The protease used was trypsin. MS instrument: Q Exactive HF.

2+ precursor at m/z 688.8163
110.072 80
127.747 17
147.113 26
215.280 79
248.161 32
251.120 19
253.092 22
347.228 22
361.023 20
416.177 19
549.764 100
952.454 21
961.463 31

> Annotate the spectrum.
147.113: y1 +K
248.161: y2 +T
347.228: y3 +V
961.463: y8
549.764: y9^2 +H
416.177: b3 +MFH
251.120: a2
253.092: internal HD
110.072: immonium H

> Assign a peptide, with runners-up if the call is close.
MFHDQQNEVTK, 99%

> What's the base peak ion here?
Peak m/z 549.764 -> y9^2: the last 9 residues (HDQQNEVTK), charge 2+.

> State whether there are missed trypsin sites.
There are none.

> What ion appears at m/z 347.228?
m/z 347.228 is y3: the last 3 residues (VTK), charge 1+.

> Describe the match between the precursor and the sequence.
The error is -0.7 ppm relative to the theoretical m/z of 688.8168.